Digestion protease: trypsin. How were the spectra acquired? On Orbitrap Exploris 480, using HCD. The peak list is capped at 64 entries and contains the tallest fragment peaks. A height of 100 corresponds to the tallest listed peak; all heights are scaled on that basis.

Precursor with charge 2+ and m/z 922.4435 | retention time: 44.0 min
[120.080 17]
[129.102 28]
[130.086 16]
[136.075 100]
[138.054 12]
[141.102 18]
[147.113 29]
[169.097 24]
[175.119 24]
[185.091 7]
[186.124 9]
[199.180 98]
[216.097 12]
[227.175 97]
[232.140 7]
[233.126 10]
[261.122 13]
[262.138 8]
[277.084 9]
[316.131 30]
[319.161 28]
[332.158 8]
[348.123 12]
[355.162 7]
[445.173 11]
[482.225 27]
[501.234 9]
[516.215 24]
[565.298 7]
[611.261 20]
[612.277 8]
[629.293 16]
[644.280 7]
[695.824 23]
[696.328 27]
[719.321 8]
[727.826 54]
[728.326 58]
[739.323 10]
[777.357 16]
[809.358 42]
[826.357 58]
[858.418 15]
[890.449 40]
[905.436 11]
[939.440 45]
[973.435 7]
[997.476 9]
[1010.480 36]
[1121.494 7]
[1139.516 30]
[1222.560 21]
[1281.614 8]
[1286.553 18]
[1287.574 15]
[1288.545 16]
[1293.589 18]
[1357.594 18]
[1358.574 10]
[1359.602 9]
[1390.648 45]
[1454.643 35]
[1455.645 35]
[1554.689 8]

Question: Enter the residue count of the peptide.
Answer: The peptide has 16 residues.

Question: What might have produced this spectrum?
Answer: LIYPAM[+15.9949]EALSQEYGDK, probability 0.99

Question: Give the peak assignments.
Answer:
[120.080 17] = none
[129.102 28] = y1-H2O
[130.086 16] = y1-NH3
[136.075 100] = imm Y
[138.054 12] = none
[141.102 18] = internal-PA-CO
[147.113 29] = y1
[169.097 24] = internal-PA
[175.119 24] = none
[185.091 7] = none
[186.124 9] = none
[199.180 98] = a2
[216.097 12] = internal-SQ
[227.175 97] = b2
[232.140 7] = none
[233.126 10] = internal-YP-CO
[261.122 13] = internal-YP
[262.138 8] = y2
[277.084 9] = internal-M[+15.9949]E
[316.131 30] = internal-PAM[+15.9949]
[319.161 28] = y3
[332.158 8] = internal-YPA
[348.123 12] = internal-AM[+15.9949]E
[355.162 7] = none
[445.173 11] = internal-PAM[+15.9949]E
[482.225 27] = y4
[501.234 9] = none
[516.215 24] = internal-PAM[+15.9949]EA
[565.298 7] = none
[611.261 20] = y5
[612.277 8] = none
[629.293 16] = internal-PAM[+15.9949]EAL
[644.280 7] = none
[695.824 23] = y13-CH4SO++
[696.328 27] = y13-CH4SO++ iso1
[719.321 8] = none
[727.826 54] = y13++
[728.326 58] = y13++ iso1
[739.323 10] = y6
[777.357 16] = y14-CH4SO++
[809.358 42] = y14++
[826.357 58] = y7
[858.418 15] = none
[890.449 40] = none
[905.436 11] = b8
[939.440 45] = y8
[973.435 7] = none
[997.476 9] = none
[1010.480 36] = y9
[1121.494 7] = none
[1139.516 30] = y10
[1222.560 21] = y11-CH4SO
[1281.614 8] = none
[1286.553 18] = y11
[1287.574 15] = none
[1288.545 16] = none
[1293.589 18] = y12-CH4SO
[1357.594 18] = y12
[1358.574 10] = none
[1359.602 9] = none
[1390.648 45] = y13-CH4SO
[1454.643 35] = y13
[1455.645 35] = y13 iso1
[1554.689 8] = none

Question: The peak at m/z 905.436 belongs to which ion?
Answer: m/z 905.436, ion b8, the first 8 residues (LIYPAMEA), charge 1+.

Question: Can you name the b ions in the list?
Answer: b2 and b8.

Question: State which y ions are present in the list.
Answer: y1, y2, y3, y4, y5, y6, y7, y8, y9, y10, y11, y12, y13 and y14.